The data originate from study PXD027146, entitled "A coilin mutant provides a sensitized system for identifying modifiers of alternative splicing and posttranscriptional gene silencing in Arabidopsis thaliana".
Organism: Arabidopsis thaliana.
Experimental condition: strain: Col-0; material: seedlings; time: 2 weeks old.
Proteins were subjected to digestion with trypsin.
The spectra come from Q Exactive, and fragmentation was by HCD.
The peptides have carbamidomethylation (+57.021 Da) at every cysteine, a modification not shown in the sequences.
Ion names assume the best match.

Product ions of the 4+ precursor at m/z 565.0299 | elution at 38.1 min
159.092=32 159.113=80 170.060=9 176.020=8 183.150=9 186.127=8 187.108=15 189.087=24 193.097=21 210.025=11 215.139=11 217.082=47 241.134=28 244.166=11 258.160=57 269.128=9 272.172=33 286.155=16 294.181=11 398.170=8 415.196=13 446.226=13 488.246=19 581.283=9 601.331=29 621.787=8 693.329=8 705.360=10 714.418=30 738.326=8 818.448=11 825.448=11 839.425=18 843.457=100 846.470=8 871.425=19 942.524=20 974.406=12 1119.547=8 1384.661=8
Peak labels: 294.181 y2; 705.360 y6; 818.448 y7; 1119.547 y9; 1384.661 y11; 871.425 y14 2+; 581.283 y14 3+; 187.108 b2; 839.425 y14-CH4SO 2+; 159.113 a2; 415.196 internal DWL; 738.326 internal PIM(ox)HQD; 159.092 imm(W)
Peptide: SVSELPIM(ox)HQDWLN(-nh3)GKEFK, 35% or something unlisted, 65%
Observed mass: 2256.090 Da